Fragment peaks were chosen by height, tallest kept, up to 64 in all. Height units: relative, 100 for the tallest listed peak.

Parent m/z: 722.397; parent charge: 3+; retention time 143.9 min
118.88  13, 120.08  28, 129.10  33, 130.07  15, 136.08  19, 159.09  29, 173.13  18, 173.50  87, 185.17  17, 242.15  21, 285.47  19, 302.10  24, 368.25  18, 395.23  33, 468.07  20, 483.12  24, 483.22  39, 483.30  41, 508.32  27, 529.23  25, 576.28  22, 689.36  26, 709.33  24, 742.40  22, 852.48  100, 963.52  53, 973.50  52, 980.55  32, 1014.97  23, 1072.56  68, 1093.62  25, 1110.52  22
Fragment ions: immonium F 120.08; y(1)-H2O 129.10; immonium W 159.09; int LQ 242.15; y(3) 395.23; y(4) 508.32; y(8) 852.48; y(9)-NH3 963.52; b(8) 973.50; y(9) 980.55; b(9) 1072.56; y(10) 1093.62
Call: KNWLSSWAVLQGSSLLFTK
P(correct): 0.90
Formula: C102H157N25O27
Share of listed intensity explained: 49%
Backbone bonds with an ion: 6 of 18
Protein match: Rho GTPase-activating protein 12 (ARHGAP12, Q8IWW6)
Observed mass: 2164.169 Da
Order not shown by the fragments: K1-A8, G12-L15, F17-K19

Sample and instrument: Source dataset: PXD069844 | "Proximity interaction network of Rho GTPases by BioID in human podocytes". Sample organism: Homo sapiens. Sample conditions: material: immortalized podocytes, streptavidin pulldown; treatment: BioID bait Cdc42; genotype: wild type. For digestion, trypsin was used. MS used: Orbitrap Fusion.